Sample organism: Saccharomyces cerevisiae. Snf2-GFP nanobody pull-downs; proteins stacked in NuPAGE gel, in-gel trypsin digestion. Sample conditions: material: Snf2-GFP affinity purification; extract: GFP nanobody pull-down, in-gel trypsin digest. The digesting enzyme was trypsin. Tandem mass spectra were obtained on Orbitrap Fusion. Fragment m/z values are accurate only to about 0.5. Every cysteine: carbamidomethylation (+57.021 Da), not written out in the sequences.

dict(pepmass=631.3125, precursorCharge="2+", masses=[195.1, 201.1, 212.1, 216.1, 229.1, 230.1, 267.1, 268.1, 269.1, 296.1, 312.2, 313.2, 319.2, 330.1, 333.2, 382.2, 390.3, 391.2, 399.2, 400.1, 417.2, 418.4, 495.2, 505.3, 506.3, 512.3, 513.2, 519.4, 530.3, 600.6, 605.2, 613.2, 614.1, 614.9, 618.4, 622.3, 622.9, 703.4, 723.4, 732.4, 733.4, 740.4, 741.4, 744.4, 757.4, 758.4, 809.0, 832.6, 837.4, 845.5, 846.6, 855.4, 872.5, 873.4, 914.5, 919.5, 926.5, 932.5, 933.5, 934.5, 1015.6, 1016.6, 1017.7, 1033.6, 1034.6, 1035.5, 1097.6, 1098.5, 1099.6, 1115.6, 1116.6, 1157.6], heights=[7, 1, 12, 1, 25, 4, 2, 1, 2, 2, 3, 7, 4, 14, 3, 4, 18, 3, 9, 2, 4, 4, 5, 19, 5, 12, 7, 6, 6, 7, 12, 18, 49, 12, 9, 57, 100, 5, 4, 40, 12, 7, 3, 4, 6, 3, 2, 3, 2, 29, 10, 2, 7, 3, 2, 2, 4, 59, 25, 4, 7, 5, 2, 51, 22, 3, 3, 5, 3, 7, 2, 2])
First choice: NNTSLNIN(+0.98)GWK
Confidence in the match: high
Chemical formula: C54H84N16O19
Error: +0.5 ppm
Intensity explained: 64%
Cleavages seen: 9 of 10
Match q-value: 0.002
Protein: SWI/SNF global transcription activator complex subunit SWP82 (SWP82, P43554)
Residues: 415-425
Matched peaks:
| m/z | ion |
|---|---|
| 932.5 | y8 |
| 622.3 | precursor-H2O(2+) |
| 1033.6 | y9 |
| 732.4 | y6 |
| 845.5 | y7 |
| 933.5 | y8+i |
| 229.1 | b2 |
| 1034.6 | y9+i |
| 505.3 | y4 |
| 390.3 | y3 |
| 330.1 | b3 |
| 733.4 | y6+i |
| 512.3 | b5-H2O |
| 212.1 | b2-NH3 |
| 846.6 | y7+i |
| 618.4 | y5 |
| 399.2 | b4-H2O |
| 872.5 | b8 |
| 740.4 | b7-NH3 |
| 1015.6 | y9-H2O |
| 1115.6 | b10 |
| 313.2 | b3-NH3 |
| 757.4 | b7 |
| 530.3 | b5 |
| 1098.5 | b10-NH3 |
| 506.3 | y4+i |
| 417.2 | b4 |
| 873.4 | b8+i |
| 1097.6 | b10-H2O |
| 312.2 | b3-H2O |
| 1099.6 | b10-NH3+i |
| 741.4 | b7-NH3+i |
| 391.2 | y3+i |
| 333.2 | y2 |
| 758.4 | b7+i |
| 400.1 | b4-H2O+i |
| 1116.6 | b10+i |
| 914.5 | y8-H2O |
| 855.4 | b8-NH3 |